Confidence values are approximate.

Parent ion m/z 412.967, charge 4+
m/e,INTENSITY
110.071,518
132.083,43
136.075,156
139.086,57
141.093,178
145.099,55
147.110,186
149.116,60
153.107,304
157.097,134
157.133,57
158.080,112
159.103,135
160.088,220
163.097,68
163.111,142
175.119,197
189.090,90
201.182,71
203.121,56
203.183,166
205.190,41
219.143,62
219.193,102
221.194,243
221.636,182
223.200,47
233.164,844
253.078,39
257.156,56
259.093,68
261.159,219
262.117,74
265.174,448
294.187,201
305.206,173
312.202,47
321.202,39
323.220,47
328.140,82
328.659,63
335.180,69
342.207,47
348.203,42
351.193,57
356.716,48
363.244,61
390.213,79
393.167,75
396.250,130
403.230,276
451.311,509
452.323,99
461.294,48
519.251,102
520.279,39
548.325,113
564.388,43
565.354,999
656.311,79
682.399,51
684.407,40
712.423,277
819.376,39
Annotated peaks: 110.071 immonium H, 136.075 immonium Y, 175.119 y1+, 221.636 b1++, 257.156 b2++, 328.659 y5++, 342.207 b4++, 390.213 y3+, 519.251 y4+, 656.311 y5+, 819.376 y6+
First choice: [+304.2054]-HALGFYHEQSR - 0.70 or [+304.2054]-HAIGFYHEQSR - 0.15
The I/L forms fit the peaks equally well.
Observed mass: 1647.839 Da

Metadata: The analysed material came from Penaeus vannamei. Recorded for this sample: material: hepatopancreas; treatment: white spot syndrome virus infection; time: 12 h post infection. Proteins were digested with trypsin. Instrument for these spectra: Q Exactive HF.